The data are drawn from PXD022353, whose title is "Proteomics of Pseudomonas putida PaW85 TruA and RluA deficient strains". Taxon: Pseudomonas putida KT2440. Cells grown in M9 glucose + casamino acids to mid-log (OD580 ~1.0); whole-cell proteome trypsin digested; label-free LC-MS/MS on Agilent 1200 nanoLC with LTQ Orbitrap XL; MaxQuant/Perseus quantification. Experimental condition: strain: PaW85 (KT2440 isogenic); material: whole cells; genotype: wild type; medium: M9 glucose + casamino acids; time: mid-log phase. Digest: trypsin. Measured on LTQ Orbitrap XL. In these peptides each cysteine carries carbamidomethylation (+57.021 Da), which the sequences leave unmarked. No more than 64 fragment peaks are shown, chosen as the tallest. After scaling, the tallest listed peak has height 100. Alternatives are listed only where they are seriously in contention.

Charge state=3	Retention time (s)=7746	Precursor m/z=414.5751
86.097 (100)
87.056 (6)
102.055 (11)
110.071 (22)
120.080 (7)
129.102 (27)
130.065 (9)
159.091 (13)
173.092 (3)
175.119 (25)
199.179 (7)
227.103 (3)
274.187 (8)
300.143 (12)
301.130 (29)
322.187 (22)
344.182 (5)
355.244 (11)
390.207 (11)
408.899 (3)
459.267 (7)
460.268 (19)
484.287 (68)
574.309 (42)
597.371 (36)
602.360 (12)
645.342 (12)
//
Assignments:
86.097 → imm(L/I)
87.056 → imm(N)
102.055 → imm(E)
120.080 → b2-NH3²⁺
159.091 → imm(W)
175.119 → y1
274.187 → y2
301.130 → int(NW)
355.244 → b3
408.899 → precursor-NH3³⁺
460.268 → y3
484.287 → b4
574.309 → y4
597.371 → b5
645.342 → y5
Sequences that fit:
1) RVVELANWVR - 99%
Formula: C56H92N18O14 | Monoisotopic mass: 1240.7040 Da | Share of listed intensity explained: 74% | Bonds covered: 7 of 9 | Protein match: Phosphonate dehydrogenase (ptxD, Q88HI1) | Precursor neutral mass: 1240.703 Da | Order not fixed by the main ion series: R1-V3